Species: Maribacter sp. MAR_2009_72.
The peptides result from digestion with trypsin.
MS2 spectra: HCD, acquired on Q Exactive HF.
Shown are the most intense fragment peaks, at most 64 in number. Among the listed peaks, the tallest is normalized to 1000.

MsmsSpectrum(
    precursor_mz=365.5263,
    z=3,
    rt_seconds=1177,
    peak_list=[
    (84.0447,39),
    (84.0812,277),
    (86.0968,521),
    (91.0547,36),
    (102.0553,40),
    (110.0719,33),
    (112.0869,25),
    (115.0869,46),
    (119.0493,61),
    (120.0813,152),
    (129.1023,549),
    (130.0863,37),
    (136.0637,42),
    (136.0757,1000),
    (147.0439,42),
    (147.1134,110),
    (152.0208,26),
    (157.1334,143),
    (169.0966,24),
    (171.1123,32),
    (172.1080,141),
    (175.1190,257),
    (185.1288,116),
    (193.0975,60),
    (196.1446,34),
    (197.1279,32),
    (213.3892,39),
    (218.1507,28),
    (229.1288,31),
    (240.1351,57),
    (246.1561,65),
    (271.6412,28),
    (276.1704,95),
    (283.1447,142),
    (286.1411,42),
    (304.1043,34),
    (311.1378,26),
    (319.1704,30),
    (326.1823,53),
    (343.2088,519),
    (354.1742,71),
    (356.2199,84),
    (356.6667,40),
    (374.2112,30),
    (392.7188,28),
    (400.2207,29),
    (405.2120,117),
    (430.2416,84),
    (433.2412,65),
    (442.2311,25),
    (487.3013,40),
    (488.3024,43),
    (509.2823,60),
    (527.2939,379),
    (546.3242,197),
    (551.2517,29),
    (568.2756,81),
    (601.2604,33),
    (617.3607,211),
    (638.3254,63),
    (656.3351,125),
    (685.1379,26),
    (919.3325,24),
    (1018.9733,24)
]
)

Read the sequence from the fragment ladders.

The precursor, m/z 365.5263 with charge state 3+, has neutral mass 1093.557 Da.

Series: y; read from: C-terminus; start: water plus a proton (19.018):
y1 175.1190: +156.1012 = R
y2 246.1561: +71.0371 = A
y3 343.2088: +97.0527 = P
y4 430.2416: +87.0328 = S
y5 527.2939: +97.0523 = P
y6 656.3351: +129.0412 = E
The whole peptide (MH+) lies 438.23 above the last y ion, matching residues not identified by this step

The b series goes from the N-terminus, and its starting value is a proton (1.007):
b2 311.1378: +310.1305 = a gap that could be F + Y
b4 568.2756: +257.1378 = a gap that could be E + K, or R + T

From b 311.1378, y 656.3351 and the neutral mass: 128.10 = K

That gives <gap 310.1305>KEPSPAR; these steps do not settle the rest.

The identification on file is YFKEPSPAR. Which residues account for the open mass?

310.1305 Da is YF, whose residues add up to 310.132.
Calculated mass 1093.556 Da; observed 1093.557 Da.

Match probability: 99%
Peak annotations: 84.0447 [imm E-H2O], 84.0812 [imm K-NH3], 102.0553 [imm E], 112.0869 [imm R-NH3], 120.0813 [imm F], 136.0757 [imm Y], 169.0966 [internal-PA], 172.1080 [y3²⁺], 175.1190 [y1], 229.1288 [y2-NH3], 246.1561 [y2], 276.1704 [internal-FK], 283.1447 [a2], 311.1378 [b2], 326.1823 [y3-NH3], 343.2088 [y3], 392.7188 [y7²⁺], 405.2120 [internal-FKE], 430.2416 [y4], 442.2311 [internal-KEPS], 509.2823 [y5-H2O], 527.2939 [y5], 551.2517 [b4-NH3], 568.2756 [b4], 638.3254 [y6-H2O], 656.3351 [y6]